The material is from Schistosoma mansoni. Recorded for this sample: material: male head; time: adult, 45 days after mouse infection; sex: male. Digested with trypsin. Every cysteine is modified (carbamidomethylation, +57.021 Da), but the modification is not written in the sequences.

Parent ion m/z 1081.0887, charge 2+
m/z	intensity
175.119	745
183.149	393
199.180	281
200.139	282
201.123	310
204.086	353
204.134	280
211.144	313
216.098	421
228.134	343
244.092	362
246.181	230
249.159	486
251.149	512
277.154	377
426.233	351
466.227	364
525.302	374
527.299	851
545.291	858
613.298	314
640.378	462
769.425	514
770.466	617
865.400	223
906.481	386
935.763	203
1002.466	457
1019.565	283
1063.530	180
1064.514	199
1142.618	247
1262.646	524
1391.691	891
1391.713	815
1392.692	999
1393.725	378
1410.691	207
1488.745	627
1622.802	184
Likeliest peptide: YLIHLEHLNEEPLSQVVK
Reliability: 99%
Mods: none | Molecular formula: C99H157N25O29 | Intensity explained: 48% | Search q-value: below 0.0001 | From protein: Eukaryotic translation initiation factor 3 subunit K (G4LUZ0) | Species: Schistosoma mansoni | Observed mass: 2160.163 Da
Peak identities: 246.18 is y2, 770.47 is y7, 1142.62 is y10, 277.15 is b2, 527.30 is b4, 640.38 is b5, 769.43 is b6, 906.48 is b7, 1019.57 is b8, 1262.65 is b10, 1391.69 is b11, 1488.75 is b12, 249.16 is a2, 426.23 is PLSQ internal, 525.30 is PLSQV internal, 1392.69 is b11 M+1